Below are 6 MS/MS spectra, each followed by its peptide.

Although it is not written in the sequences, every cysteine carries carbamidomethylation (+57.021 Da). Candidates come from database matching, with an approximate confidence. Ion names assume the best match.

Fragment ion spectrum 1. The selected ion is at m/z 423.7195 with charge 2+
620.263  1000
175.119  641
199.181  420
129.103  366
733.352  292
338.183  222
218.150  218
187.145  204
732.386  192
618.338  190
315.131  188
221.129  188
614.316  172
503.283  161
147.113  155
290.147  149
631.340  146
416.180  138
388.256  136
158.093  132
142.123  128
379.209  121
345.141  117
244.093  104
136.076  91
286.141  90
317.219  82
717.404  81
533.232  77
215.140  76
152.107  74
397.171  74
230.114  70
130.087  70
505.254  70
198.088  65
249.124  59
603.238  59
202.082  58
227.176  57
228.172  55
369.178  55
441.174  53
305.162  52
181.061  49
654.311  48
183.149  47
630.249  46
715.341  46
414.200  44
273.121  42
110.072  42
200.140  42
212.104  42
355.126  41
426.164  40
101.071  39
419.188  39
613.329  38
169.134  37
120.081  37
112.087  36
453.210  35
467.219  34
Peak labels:
y1 +R	175.119
y2 +D	290.147
y3 +E	419.188
y4 +N	533.232
y5 +S	620.263
y6 +L	733.352
b2 +LL	227.176
y1-17	158.093
y2-17	273.121
y5-17	603.238
y6-18	715.341
b6-18	654.311
a2	199.181
imm(R-17)	112.087
Suggested sequence: LLSNEDR, probability 0.99
Bond coverage: 6 of 6
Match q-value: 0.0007

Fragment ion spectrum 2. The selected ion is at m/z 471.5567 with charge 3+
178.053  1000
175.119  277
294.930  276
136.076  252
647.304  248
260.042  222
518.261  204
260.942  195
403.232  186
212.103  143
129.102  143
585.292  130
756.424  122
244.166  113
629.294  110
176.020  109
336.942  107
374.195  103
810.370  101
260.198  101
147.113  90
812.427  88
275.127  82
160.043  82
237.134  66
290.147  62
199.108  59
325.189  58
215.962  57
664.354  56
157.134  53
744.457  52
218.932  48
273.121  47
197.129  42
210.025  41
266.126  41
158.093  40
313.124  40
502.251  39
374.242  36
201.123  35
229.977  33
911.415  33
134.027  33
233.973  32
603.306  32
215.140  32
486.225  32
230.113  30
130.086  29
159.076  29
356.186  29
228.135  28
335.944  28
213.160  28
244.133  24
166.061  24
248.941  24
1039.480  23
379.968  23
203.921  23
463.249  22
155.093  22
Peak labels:
y1 +R	175.119
y2 +D	290.147
y3 +I	403.232
y4 +D	518.261
y5 +E	647.304
y6 +Y	810.370
y7 +T	911.415
y8 +Q	1039.480
b2 +VH	237.134
b3 +H	374.195
b4 +Q	502.251
b5 +T	603.306
y1-17	158.093
y2-17	273.121
y5-18	629.294
b3-18	356.186
b5-18	585.292
imm(Y)	136.076
Suggested sequence: VHHQTYEDIDR, probability 0.99
Bond coverage: 9 of 10
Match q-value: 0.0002

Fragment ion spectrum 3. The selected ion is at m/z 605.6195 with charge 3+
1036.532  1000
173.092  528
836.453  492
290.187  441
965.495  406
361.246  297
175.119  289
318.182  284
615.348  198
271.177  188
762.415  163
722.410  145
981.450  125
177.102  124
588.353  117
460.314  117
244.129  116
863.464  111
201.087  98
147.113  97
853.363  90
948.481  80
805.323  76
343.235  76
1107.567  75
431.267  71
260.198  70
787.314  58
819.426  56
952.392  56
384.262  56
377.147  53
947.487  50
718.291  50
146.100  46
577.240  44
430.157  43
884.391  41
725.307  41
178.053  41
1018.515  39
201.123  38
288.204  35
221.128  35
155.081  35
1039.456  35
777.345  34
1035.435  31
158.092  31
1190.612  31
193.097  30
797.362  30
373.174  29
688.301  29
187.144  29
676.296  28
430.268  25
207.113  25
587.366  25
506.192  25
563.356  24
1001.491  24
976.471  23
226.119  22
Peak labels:
y1 +K	147.113
y3 +PV	343.235
y4 +S	430.268
y6 +GQ	615.348
y7 +F	762.415
y8 +T	863.464
b6	718.291
b7 +S	805.323
b8 +F	952.392
b7-18	787.314
b9-18	1035.435
Suggested sequence: KEESEDSFTFGQSPVK, probability 0.90
Bond coverage: 8 of 15
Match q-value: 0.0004

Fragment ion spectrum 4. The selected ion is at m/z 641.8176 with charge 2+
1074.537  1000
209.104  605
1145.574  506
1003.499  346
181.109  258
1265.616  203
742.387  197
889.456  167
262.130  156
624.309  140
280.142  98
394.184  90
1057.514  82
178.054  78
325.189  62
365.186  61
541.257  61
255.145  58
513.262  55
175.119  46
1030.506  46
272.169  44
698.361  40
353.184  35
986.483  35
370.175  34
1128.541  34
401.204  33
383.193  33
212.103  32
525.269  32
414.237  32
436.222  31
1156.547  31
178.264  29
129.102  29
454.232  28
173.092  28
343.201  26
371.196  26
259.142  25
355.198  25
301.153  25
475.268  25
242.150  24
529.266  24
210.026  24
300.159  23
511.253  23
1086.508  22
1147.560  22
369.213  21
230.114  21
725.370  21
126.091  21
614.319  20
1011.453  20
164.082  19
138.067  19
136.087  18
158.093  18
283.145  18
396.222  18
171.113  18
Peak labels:
y1 +R	175.119
y2 +P	272.169
y7	742.387
y8 +F	889.456
y9 +N	1003.499
y10 +A	1074.537
y11 +A	1145.574
b2 +HA	209.104
b3 +A	280.142
b4 +N	394.184
b5 +F	541.257
y1-17	158.093
y2-17	255.145
y6-17	624.309
y8-18(2+)	436.222
y10-17	1057.514
y11-17	1128.541
b3-18	262.130
a2	181.109
a5	513.262
internal-PSGQ	370.175
Suggested sequence: HAANFTPSGQPR, probability 0.99
Bond coverage: 7 of 11
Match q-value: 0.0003

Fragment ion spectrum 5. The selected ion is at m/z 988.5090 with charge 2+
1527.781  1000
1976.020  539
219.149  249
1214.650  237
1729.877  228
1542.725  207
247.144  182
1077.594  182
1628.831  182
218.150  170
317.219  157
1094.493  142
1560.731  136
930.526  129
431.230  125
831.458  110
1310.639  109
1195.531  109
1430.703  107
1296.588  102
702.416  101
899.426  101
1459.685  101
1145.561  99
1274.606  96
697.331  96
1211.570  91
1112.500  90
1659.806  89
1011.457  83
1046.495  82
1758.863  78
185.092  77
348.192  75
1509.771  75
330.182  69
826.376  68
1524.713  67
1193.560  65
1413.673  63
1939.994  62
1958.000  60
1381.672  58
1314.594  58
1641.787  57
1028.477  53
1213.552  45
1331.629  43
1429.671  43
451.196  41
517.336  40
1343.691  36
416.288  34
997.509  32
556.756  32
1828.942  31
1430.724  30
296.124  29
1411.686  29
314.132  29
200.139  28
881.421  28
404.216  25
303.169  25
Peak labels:
y2 +AK	218.150
y3 +V	317.219
y4 +V	416.288
y5 +T	517.336
y7 +GQ	702.416
y8 +E	831.458
y9 +V	930.526
y10 +F	1077.594
y11 +H	1214.650
y12 +E	1343.691
y13 +S	1430.724
y14 +P	1527.781
y15 +T	1628.831
y16 +T	1729.877
y17 +V	1828.942
b2 +FV	247.144
b3 +T	348.192
b8	899.426
b9 +F	1046.495
b10 +V	1145.561
b11 +E	1274.606
b12 +G	1331.629
b13 +Q	1459.685
b14 +T	1560.731
b15 +V	1659.806
b16 +V	1758.863
y2-18	200.139
y14-18	1509.771
b3-18	330.182
b4-18	431.230
b8-18	881.421
b9-18	1028.477
b14-18	1542.725
b15-18	1641.787
a2	219.149
parent	1976.020
internal-PS	185.092
internal-PSE-18	296.124
internal-PSE	314.132
internal-PSEH	451.196
internal-PSEHFV	697.331
Suggested sequence: FVTTPSEHFVEGQTVVAK, probability 0.99
Bond coverage: 16 of 17
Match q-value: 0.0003

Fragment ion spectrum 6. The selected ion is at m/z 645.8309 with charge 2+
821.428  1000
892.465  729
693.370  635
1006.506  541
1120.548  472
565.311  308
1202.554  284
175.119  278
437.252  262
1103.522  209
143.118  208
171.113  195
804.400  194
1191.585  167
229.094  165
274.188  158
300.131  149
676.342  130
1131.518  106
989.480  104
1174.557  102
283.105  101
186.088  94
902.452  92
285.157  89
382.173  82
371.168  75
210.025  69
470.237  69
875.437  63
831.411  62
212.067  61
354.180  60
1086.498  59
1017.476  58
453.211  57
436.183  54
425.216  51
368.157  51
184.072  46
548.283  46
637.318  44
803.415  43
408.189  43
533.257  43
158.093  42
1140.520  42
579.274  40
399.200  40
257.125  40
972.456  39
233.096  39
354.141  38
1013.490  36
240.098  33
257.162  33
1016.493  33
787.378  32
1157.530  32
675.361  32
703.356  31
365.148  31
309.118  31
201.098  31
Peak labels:
y1 +R	175.119
y2 +V	274.188
y3 +Y	437.252
y4 +Q	565.311
y5 +Q	693.370
y6 +Q	821.428
y7 +A	892.465
y8 +N	1006.506
y9 +N	1120.548
y10 +A	1191.585
b2 +VA	171.113
b3 +N	285.157
b4 +N	399.200
b5 +A	470.237
b9	1017.476
y1-17	158.093
y4-17	548.283
y5-17	676.342
y6-17	804.400
y7-17	875.437
y8-17	989.480
y9-17	1103.522
y10-17	1174.557
b4-17	382.173
b5-17	453.211
a2	143.118
a3	257.162
parent-17(2+)	637.318
internal-AN	186.088
internal-NN-28	201.098
internal-NN	229.094
internal-QQ	257.125
internal-ANN	300.131
internal-ANNA	371.168
Suggested sequence: VANNAQQQYVR, probability 0.99
Bond coverage: 10 of 10
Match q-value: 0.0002

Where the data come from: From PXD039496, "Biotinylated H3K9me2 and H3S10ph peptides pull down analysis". The sample under study is from Mus musculus. Mouse spermatogonial stem cells were differentiated in vitro for 48 h by co-culture with testicular somatic cells, and lysates were used for pull-down with biotinylated histone H3 peptides. Unmodified H3, H3K9me2 and H3S10ph peptide baits (three replicates each) were compared to identify modification-specific binding proteins. The digesting enzyme was trypsin. Note that the instrument was Orbitrap Fusion Lumos. Fragment peaks have been charge-reduced to 1+ wherever their charge could be determined.